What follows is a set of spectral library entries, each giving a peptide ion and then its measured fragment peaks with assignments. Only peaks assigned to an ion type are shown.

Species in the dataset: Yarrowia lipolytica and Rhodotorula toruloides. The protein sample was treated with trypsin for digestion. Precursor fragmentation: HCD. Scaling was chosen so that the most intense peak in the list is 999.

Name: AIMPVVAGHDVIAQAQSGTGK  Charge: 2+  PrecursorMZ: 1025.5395
157.133 ... 78 "a2" / 169.133 ... 81 "internal PV-CO" / 185.127 ... 168 "b2" / 197.128 ... 76 "internal PV" / 204.133 ... 62 "y2" / 296.195 ... 64 "internal PVV" / 362.202 ... 85 "y4" / 367.231 ... 63 "internal PVVA" / 413.219 ... 64 "b4" / 449.234 ... 148 "y5"
512.290 ... 74 "b5" / 611.357 ... 65 "b6" / 648.333 ... 124 "y7" / 682.398 ... 61 "b7" / 720.366 ... 59 "y15^2" / 769.895 ... 81 "y16^2" / 776.390 ... 64 "y8" / 847.424 ... 215 "y9" / 858.955 ... 81 "y18-H2O^2" / 867.958 ... 999 "y18^2"
933.479 ... 387 "y19^2" / 960.512 ... 125 "y10" / 991.502 ... 61 "b10" / 1016.527 ... 121 "prec-H2O^2" / 1059.576 ... 102 "y11" / 1090.564 ... 96 "b11" / 1174.604 ... 143 "y12" / 1203.654 ... 117 "b12" / 1274.693 ... 66 "b13" / 1311.661 ... 163 "y13"
1368.685 ... 340 "y14" / 1402.762 ... 64 "b14" / 1439.721 ... 387 "y15" / 1473.781 ... 63 "b15" / 1538.787 ... 107 "y16" / 1601.837 ... 85 "b16" / 1734.916 ... 122 "y18"
Posterior probability: 0.99